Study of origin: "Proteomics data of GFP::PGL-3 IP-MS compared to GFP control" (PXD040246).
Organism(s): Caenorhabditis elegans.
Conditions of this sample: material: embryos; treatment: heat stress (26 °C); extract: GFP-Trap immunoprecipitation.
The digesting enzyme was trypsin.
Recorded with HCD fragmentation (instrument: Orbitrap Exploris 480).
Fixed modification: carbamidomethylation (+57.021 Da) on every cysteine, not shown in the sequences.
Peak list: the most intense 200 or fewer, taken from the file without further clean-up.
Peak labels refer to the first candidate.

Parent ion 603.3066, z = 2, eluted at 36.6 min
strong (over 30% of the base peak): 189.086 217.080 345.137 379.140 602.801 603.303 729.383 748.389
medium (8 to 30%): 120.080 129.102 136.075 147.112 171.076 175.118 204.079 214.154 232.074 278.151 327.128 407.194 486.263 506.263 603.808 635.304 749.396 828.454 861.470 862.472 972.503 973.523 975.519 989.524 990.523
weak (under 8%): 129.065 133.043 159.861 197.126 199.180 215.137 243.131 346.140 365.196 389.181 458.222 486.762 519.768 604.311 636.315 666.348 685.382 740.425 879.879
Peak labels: 147.11: y1 +K, 278.15: y2 +M, 407.19: y3 +E, 506.26: y4 +V, 635.30: y5 +E, 748.39: y6 +I, 861.47: y7 +I, 989.52: y8 +Q, 217.08: b2 +SE, 345.14: b3 +Q, 458.22: b4 +I, 129.10: y1-H2O, 389.18: y3-H2O, 972.50: y8-NH3, 486.26: y8-H2O 2+, 327.13: b3-H2O, 189.09: a2, 603.30: precursor 2+, 215.14: internal IE-CO, 243.13: internal IE, 346.14: b3 M+1, 486.76: y8-H2O 2+ M+1, 603.81: precursor 2+ M+1, 604.31: precursor 2+ M+2, 749.40: y6 M+1, 862.47: y7 M+1, 990.52: y8 M+1
Candidate: SEQIIEVEMK - confident, 99%
Chemical formula: C51H88N12O19S; Precursor mass error: -1.9 ppm; Protein match: SWI/SNF-related matrix-associated actin-dependent regulator of chromatin subfamily A containing DEAD/H box 1 homolog (smrd-1, G5EDG2); Species: Caenorhabditis elegans; Precursor neutral mass: 1204.599 Da; Residues whose order the peaks leave open: S1-E2